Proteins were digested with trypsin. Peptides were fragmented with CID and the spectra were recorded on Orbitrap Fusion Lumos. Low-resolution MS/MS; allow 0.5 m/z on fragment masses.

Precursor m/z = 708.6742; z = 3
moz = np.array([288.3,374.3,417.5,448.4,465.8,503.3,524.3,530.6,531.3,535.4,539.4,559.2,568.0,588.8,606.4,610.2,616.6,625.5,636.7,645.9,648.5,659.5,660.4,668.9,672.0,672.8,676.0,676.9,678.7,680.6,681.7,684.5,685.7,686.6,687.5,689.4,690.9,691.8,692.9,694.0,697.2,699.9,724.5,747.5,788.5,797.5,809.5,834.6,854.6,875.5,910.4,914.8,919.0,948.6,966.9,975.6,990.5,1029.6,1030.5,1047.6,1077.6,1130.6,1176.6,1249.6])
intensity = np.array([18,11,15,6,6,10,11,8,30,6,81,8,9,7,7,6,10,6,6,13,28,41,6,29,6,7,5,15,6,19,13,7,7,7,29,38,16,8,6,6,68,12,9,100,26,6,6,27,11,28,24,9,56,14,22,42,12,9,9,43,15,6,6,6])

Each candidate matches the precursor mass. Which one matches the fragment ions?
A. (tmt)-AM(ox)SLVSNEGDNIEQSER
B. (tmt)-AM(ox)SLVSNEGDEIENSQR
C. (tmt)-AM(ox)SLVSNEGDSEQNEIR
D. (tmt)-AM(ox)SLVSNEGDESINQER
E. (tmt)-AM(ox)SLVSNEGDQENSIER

(tmt)-AM(ox)SLVSNEGDSEQNEIR, option C.

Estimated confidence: confident, 99%
Fragment ions:
mz,ion
288.3,y2
417.5,y3
448.4,b2
524.3,y9 2+
530.6,b8-H2O 2+
531.3,y4
535.4,b3
539.4,b8 2+
568.0,b9 2+
588.8,y10 2+
616.6,b10-H2O 2+
625.5,b10 2+
645.9,y11 2+
648.5,b4
659.5,y5
660.4,y5 iso1
668.9,b11 2+
680.6,y12-H2O 2+
689.4,y12 2+
724.5,b12-H2O 2+
747.5,b5
788.5,y6
797.5,b13 2+
834.6,b6
854.6,b14 2+
875.5,y7
919.0,b15 2+
948.6,b7
975.6,b16 2+
990.5,y8
1029.6,y9-H2O
1047.6,y9
1077.6,b8
1176.6,y10
1249.6,b10